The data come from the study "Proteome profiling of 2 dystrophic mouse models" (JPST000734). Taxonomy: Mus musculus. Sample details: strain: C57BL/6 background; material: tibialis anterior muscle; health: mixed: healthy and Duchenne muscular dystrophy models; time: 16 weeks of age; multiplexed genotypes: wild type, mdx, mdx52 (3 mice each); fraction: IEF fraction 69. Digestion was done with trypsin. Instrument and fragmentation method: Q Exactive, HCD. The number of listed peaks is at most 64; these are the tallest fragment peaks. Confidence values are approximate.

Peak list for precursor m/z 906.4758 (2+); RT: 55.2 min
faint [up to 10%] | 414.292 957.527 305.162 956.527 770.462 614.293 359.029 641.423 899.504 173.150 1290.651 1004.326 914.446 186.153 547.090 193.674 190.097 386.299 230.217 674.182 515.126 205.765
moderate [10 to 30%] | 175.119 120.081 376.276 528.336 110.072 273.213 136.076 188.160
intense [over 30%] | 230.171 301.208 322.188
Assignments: 175.12 is y1 +R | 322.19 is y2 +F | 614.29 is y4 +YE | 301.21 is b1 +[TMT6plex]-A | 414.29 is b2 +L | 528.34 is b3 +N | 641.42 is b4 +L | 770.46 is b5 +E | 899.50 is b6 +E | 956.53 is b7 +G | 305.16 is y2-NH3 | 273.21 is a1 | 386.30 is a2 | 120.08 is imm F | 136.08 is imm Y | 230.17 is whole tag | 957.53 is b7 iso1
Peptide call: [TMT6plex]-ALNLEEGIEYEFR [99%]
Modified residues: a TMT 6/10/11-plex tag on the N-terminus | Theoretical neutral mass: 1810.9304 Da | Mass error: +3.7 ppm | Share of listed intensity explained: 76% | Cleavages seen: 10 of 12 | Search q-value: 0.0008 | Protein match: Titin (Ttn, A2ASS6) | Measured neutral mass: 1810.937 Da